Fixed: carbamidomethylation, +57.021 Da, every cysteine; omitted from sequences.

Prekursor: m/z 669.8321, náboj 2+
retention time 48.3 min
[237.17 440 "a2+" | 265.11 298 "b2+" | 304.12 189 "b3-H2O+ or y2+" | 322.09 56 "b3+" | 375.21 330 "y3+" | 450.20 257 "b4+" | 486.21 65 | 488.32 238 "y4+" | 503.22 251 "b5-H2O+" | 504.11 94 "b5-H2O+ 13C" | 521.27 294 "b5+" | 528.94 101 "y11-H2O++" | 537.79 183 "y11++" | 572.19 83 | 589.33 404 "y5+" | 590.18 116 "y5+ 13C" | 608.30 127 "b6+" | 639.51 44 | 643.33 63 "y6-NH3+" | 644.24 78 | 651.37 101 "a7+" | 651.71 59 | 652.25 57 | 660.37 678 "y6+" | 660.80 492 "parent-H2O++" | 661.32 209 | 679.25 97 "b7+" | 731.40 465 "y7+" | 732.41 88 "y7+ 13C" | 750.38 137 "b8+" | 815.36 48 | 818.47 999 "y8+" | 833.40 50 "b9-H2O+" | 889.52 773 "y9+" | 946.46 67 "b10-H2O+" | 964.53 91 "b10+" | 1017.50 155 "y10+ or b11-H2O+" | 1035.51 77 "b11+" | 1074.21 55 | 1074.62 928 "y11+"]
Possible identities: {"TYGQASAATLAER": "99%"}
Molecular formula: C56H91N17O21
Calculated monoisotopic mass: 1337.6575 Da
Error: -5.9 ppm
Matched intensity: 93%
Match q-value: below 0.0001
Measured neutral mass: 1337.650 Da

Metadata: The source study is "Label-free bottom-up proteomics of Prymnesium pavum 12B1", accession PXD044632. Organism(s): Prymnesium parvum. Recorded for this sample: strain: 12B1; material: lyophilized cell pellet; extract: tryptic peptides (urea/SDS lysate). Peptides were generated by digestion with trypsin. Setup: Orbitrap Fusion, CID. Fragment m/z values are accurate only to about 0.5.